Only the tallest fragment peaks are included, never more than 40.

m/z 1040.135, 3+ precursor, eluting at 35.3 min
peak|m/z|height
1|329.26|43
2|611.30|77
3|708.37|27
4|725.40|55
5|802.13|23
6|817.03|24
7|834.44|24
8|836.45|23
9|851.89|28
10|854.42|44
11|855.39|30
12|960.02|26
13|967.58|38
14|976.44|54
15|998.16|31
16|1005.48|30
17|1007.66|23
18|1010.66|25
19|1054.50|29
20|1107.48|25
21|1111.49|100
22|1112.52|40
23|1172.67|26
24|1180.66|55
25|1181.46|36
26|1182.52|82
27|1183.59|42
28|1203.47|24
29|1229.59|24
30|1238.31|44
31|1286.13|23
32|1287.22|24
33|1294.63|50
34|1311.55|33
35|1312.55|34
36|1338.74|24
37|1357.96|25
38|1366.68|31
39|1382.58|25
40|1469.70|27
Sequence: unidentified

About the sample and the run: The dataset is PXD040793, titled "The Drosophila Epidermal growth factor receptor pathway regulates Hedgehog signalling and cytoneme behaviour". The biological material was derived from Drosophila melanogaster. Recorded for this sample: material: whole larvae; genotype: act-Gal4, Gal80ts > UAS-Ihog-RFP; treatment: RFP-Trap pull-down of Ihog-RFP; time: 18 h transgene expression; extract: RFP-Trap immunoprecipitate. The protease used was trypsin. The peptide ions were fragmented by CID; the mass spectrometer was LTQ Orbitrap Velos. Fragment m/z values are accurate only to about 0.5.